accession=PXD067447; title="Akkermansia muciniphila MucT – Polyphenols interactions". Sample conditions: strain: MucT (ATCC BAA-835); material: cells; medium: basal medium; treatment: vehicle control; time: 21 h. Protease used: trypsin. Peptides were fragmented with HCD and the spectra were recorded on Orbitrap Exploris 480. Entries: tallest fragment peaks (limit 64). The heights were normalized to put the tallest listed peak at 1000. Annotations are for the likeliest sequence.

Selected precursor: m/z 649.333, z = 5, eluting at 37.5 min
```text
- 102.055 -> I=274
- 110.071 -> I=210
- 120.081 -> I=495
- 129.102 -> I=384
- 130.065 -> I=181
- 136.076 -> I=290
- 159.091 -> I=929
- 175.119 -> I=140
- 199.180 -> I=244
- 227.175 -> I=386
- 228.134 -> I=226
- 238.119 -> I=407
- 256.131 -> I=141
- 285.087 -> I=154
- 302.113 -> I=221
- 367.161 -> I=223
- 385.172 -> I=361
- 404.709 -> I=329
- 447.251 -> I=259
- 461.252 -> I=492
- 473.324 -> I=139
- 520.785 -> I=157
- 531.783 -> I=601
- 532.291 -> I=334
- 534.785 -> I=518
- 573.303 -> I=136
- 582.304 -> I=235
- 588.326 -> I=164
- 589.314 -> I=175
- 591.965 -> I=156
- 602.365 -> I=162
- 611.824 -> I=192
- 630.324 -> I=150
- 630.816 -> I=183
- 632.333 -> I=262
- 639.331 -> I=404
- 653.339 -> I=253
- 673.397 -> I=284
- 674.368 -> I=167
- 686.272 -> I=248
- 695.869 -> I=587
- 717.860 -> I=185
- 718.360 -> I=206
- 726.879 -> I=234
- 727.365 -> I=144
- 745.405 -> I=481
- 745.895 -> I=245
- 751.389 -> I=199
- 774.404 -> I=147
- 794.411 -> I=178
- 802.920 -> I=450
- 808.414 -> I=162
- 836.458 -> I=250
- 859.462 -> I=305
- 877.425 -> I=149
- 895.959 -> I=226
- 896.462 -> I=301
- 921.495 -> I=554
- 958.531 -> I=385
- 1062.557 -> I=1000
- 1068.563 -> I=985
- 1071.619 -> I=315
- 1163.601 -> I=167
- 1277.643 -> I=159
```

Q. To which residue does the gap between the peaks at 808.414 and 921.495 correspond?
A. The distance between the peaks is 113.081, which fits the residue mass of leucine or isoleucine (L/I), 113.084.

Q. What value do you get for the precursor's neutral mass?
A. Taking the proton mass 1.00728 off the m/z and then multiplying by 5 gives 3241.629 Da.

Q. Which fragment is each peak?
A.
y9: 1062.56
b9: 1068.56
W immonium: 159.09
y9++: 531.78
y12++: 695.87
b8: 921.50
b9++: 534.79
F immonium: 120.08
b8++: 461.25
y13++: 745.41
y14++: 802.92
internal-PGT-H2O: 238.12
y11++: 639.33
y1-H2O: 129.10
internal-PGTE: 385.17
b7++: 404.71
y15++ isotope: 896.46
Y immonium: 136.08
y6: 673.40
E immonium: 102.06
b12-H2O++: 653.34
y7: 836.46
y10++: 582.30
b13++: 726.88
y15++: 895.96
internal-LN: 228.13
internal-WD: 302.11
H immonium: 110.07
b13-H2O++ isotope: 718.36
b6: 751.39
b11++: 611.82
b13-H2O++: 717.86
y11-NH3++: 630.82
y14-NH3++: 794.41
y10: 1163.60
b5: 588.33
b7: 808.41
y5: 602.37
y11: 1277.64
y11-H2O++: 630.32
b15++: 877.43
internal-PGT: 256.13
y4: 473.32
y10-H2O++: 573.30

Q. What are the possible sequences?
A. HISHLYGLFPGTEWDVLNTPEYAEAVRK
Assignment confidence: firm
Looks chimeric with: ILIVNLSQLER (2+, m/z 649.40): y1 175.12, b2 227.18, y5 632.33, y7 859.46, y8 958.53, y9 1071.62